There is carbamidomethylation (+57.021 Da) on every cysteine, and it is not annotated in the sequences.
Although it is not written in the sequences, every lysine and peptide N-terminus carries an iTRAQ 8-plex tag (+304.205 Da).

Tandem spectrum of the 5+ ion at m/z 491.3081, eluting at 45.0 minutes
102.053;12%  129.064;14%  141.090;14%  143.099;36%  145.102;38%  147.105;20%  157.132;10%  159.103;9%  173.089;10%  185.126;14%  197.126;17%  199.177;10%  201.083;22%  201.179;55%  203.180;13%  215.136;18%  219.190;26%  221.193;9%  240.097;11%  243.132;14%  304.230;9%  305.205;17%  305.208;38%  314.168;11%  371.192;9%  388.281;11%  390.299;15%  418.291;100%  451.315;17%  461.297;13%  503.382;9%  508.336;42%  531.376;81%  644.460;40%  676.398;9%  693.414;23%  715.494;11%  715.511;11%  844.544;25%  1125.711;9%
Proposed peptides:
* ILLAELEQLKGQGK (0.99)
Modifications: only the fixed ones
Calculated monoisotopic mass: 2451.5193 Da
Matched intensity: 61%
Measured neutral mass: 2451.504 Da
Residues whose order the peaks leave open: L6-L9, G11-Q12
Peak labels:
E immonium	102.05
LA-CO internal	157.13
AE-CO internal	173.09
LA internal	185.13
AE internal	201.08
EL-CO internal	215.14
EL internal	243.13
intact tag	305.21
LAE internal	314.17
LEQ internal	371.19
a1	390.30
b1	418.29
y1	451.32
a2	503.38
y2	508.34
b2	531.38
b3	644.46
y4	693.41
b4	715.49
b5	844.54
y5	1125.71

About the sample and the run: The sample under study is from Mus musculus. Protease used: trypsin. What were the spectra measured on? TripleTOF 5600.